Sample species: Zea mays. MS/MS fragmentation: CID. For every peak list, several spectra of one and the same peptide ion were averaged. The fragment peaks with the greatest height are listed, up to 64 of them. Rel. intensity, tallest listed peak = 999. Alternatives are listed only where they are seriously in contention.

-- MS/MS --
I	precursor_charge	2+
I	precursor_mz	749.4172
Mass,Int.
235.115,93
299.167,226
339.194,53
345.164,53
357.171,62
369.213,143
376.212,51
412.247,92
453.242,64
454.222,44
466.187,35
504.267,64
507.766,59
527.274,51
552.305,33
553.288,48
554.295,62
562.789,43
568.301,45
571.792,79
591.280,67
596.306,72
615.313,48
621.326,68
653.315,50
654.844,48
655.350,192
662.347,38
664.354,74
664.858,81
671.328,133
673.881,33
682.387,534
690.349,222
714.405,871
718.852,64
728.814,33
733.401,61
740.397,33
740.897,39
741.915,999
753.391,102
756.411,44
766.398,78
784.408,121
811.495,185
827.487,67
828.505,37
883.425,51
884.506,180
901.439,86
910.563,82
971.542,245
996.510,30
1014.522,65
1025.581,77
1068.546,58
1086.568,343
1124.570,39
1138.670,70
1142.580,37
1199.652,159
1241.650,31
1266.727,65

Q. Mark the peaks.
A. {"y7": 714.405, "y11": 1086.568, "y10": 971.542, "b3": 299.167, "y13-18^2+": 655.350, "y9": 884.506, "y12": 1199.652, "b7": 671.328, "b8": 784.408, "b4": 412.247, "y13^2+ iso1": 664.858, "b8-18": 766.398, "y13^2+": 664.354, "y8": 827.487, "y5": 504.267, "int(QLD)": 357.171, "y11-18": 1068.546, "int(PLQ)": 339.194, "b5": 527.274, "y4": 376.212, "b7-18": 653.315, "int(PLQSAA)": 568.301, "a8": 756.411, "prec-17^2+": 740.897, "prec-18^2+": 740.397}

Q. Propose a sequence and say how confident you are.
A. GIQLDSGIPLQSAAK (secure, 99%)

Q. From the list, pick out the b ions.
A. b3, b4, b5, b7 and b8.